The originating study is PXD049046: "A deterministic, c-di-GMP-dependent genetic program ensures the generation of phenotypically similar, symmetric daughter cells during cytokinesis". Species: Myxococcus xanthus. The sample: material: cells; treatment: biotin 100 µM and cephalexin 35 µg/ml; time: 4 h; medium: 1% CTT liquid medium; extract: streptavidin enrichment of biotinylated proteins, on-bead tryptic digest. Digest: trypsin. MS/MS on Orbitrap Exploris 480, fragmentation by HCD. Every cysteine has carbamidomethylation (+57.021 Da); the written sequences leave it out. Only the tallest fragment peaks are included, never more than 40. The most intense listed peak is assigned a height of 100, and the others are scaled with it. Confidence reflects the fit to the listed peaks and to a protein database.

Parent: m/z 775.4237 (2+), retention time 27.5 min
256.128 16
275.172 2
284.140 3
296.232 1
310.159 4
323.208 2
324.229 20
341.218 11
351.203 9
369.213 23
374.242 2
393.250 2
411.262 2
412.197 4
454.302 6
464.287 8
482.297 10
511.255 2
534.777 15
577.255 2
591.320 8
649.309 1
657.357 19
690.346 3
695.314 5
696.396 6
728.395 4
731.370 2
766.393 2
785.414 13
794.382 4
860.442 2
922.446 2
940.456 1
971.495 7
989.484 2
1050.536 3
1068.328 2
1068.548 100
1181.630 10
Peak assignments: {"y2": 275.172, "y3": 374.242, "y6": 657.357, "y7": 728.395, "y8": 785.414, "y9": 971.495, "y10": 1068.548, "y10(2+)": 534.777, "y11": 1181.630, "y11(2+)": 591.320, "b3": 256.128, "b4": 369.213, "b5": 482.297, "y10-H2O": 1050.536, "b4-H2O": 351.203, "b5-H2O": 464.287, "a4": 341.218, "a5": 454.302, "internal PW": 284.140, "internal PIL": 324.229, "internal PWGA": 412.197, "internal PADVQ": 511.255}
Possible identities:
1) SAPILPWGAPADVQK (prob. 99%)
PTMs: none
Elemental formula: C72H112N18O20
Precursor error: +1.8 ppm
Bonds covered: 9 of 14
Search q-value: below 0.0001
Observed mass: 1548.833 Da